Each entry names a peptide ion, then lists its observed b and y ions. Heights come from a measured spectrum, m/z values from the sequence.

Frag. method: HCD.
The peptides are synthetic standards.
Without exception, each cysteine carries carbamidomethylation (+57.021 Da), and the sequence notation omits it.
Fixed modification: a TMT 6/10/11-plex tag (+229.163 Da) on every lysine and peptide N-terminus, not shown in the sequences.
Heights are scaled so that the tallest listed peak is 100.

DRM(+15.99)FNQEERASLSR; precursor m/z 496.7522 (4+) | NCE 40
175.119 43 y1
251.153 25 b2^2+
262.151 17 y2
345.197 45 b1
375.235 16 y3
409.728 100 y7^2+
455.226 5 b5^2+
462.267 35 y4
474.249 18 y8^2+
519.255 4 b6^2+
533.304 39 y5
537.258 2 b11^3+
538.278 39 y9^2+
547.271 1 y13^3+
574.953 1 b12^3+
583.777 3 b7^2+
595.300 19 y10^2+
603.963 2 b13^3+
648.298 2 b8^2+
668.834 10 y11^2+

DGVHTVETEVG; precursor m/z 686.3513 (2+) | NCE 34
175.108 6 y2
345.197 8 b1
370.200 100 b5^2+
402.219 5 b2
419.735 30 b6^2+
484.256 87 b7^2+
501.287 31 b3
534.780 34 b8^2+
599.301 40 b9^2+
638.346 26 b4
648.835 5 b10^2+
739.394 16 b5
838.462 9 b6
967.505 7 b7
1068.552 1 b8
1197.595 2 b9

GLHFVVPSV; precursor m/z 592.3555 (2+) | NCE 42
118.086 1 y1
205.118 15 y2
287.192 6 b1
302.171 32 y3
342.705 36 b4^2+
392.239 5 b5^2+
400.276 31 b2
401.239 1 y4
537.335 100 b3
684.403 44 b4
783.471 19 b5
882.540 3 b6

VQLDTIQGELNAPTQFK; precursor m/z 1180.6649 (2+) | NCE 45
329.239 81 b1
376.276 37 y1
457.297 78 b2
523.344 26 y2
570.381 16 b3
651.403 10 y3
685.408 100 b4
752.450 6 y4
786.456 39 b5
849.503 23 y5
899.540 18 b6
920.540 8 y6
1027.599 12 b7
1084.620 7 b8
1213.663 7 b9

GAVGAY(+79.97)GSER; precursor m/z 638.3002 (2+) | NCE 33
175.119 100 y1
287.192 15 b1
304.162 10 y2
358.229 29 b2
448.215 8 y4
457.297 41 b3
514.319 11 b4
585.356 21 b5
762.282 6 y6
819.303 36 y7
828.385 20 b6
885.407 8 b7
918.372 20 y8
972.439 6 b8
989.409 12 y9
1101.482 41 b9

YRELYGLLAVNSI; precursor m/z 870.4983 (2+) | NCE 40
132.102 6 y1
219.134 16 y2
333.177 3 y3
393.234 4 b1
506.277 44 b6^2+
549.335 30 b2
562.819 99 b7^2+
619.361 100 b8^2+
654.879 66 b9^2+
678.377 5 b3
704.414 6 b10^2+
761.435 5 b11^2+
791.461 4 b4
954.525 2 b5
1011.546 19 b6
1124.630 26 b7
1237.714 11 b8
1308.751 11 b9
1407.820 1 b10

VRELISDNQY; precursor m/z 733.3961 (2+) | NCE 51
182.081 57 y1
329.239 100 b1
420.779 7 b5^2+
464.295 7 b6^2+
485.340 39 b2
521.808 18 b7^2+
614.382 36 b3
727.466 18 b4
840.550 4 b5
927.582 4 b6
1042.609 18 b7

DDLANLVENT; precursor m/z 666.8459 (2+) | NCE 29
120.066 6 y1
234.108 25 y2
345.197 5 b1
363.151 9 y3
460.224 6 b2
462.219 2 y4
573.308 13 b3
644.345 21 b4
758.388 100 b5
871.472 97 b6
970.541 77 b7
1099.583 46 b8

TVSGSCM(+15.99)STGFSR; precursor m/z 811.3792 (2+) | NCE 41
175.119 69 y1
262.151 14 y2
331.218 100 b1
409.219 7 y3
430.286 49 b2
466.241 32 y4
517.318 30 b3
567.289 27 y5
574.340 25 b4
654.321 32 y6
661.372 42 b5
801.356 2 y7
821.402 39 b6
968.438 3 b7

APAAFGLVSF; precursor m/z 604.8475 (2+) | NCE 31
166.086 10 y1
253.118 17 y2
301.207 4 b1
352.187 1 y3
469.297 3 b3
540.334 22 b4
687.403 8 b5
744.424 100 b6
857.508 63 b7
956.577 13 b8
1043.609 1 b9